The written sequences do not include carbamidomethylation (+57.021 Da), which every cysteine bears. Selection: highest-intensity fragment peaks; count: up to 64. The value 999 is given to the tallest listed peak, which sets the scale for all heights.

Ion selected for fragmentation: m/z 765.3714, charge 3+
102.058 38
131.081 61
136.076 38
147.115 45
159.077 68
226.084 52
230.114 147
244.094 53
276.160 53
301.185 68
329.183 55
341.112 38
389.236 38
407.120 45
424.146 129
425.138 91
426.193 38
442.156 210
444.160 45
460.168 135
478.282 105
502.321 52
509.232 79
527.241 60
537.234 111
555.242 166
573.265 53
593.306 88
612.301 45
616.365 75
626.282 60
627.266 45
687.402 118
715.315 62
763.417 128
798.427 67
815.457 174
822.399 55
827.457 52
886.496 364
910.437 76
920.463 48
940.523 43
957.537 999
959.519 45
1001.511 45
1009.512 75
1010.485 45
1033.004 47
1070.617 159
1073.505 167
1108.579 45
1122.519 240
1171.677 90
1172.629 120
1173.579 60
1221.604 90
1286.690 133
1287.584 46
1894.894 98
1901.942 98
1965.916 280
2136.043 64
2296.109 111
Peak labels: y4 (478.282), y5 +D (593.306), y7 +GI (763.417), y8 +M[+15.9949] (910.437), y9 +Y (1073.505), y11 +DV (1287.584), y16 (1894.894), y17 +A (1965.916), y18++ +V (1033.004), y19 +A (2136.043), b2 +SA (159.077), b3 +A (230.114), b4 +V (329.183), b11 (1122.519), b12 +V (1221.604), y9-CH4SO (1009.512), y10-CH4SO (1108.579), y17-CH4SO (1901.942), a2 (131.081), imm Y (136.076)
Call: SAAVAGERQHDVYM[+15.9949]GIDVFGR
Match probability: 0.99
Modifications: oxidation on M14 | Formula: C98H152N30O32S | Calculated monoisotopic mass: 2293.0910 Da | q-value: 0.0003 | From protein: mannosyl-glycoprotein endo-beta-N-acetylglucosaminidase (E5676_scaffold529G00270, A0A5A7SX49) | Protein positions: 257-277

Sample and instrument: organism=Cucumis melo var. momordica. Recorded for this sample: material: phloem sap extracellular vesicles. Cleavage enzyme: trypsin. Spectrometer: TripleTOF 5600.